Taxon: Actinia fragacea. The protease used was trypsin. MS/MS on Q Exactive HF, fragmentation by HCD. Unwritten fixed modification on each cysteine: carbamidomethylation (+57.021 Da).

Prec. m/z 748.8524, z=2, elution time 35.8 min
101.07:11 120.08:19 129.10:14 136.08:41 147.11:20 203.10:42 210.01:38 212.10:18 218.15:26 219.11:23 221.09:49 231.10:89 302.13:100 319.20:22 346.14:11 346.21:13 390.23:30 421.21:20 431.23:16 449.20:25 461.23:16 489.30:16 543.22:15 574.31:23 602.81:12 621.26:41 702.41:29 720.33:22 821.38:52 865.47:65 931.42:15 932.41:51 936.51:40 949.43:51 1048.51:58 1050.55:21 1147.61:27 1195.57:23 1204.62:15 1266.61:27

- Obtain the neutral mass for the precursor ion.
  1495.690 Da, obtained as 2 × (m/z − 1.00728).

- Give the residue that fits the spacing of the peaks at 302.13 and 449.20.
  The two peaks differ by 147.07; this matches phenylalanine (F), residue mass 147.07.

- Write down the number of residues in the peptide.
  It has 13 residues.

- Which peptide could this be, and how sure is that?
  TEAFVQTVCDQAK (almost certain, 99%)

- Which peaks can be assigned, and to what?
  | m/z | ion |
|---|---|
| 101.07 | immonium Q |
| 120.08 | immonium F |
| 129.10 | y1-H2O |
| 147.11 | y1 |
| 203.10 | a2 |
| 218.15 | y2 |
| 219.11 | int(AF) |
| 231.10 | b2 |
| 302.13 | b3 |
| 346.21 | y3 |
| 421.21 | a4 |
| 449.20 | b4 |
| 461.23 | y4 |
| 621.26 | y5 |
| 720.33 | y6 |
| 821.38 | y7 |
| 931.42 | y8-H2O |
| 932.41 | y8-NH3 |
| 949.43 | y8 |
| 1048.51 | y9 |
| 1195.57 | y10 |
| 1266.61 | y11 |

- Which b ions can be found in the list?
  b2, b3 and b4.

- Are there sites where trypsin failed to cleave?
  The peptide contains none.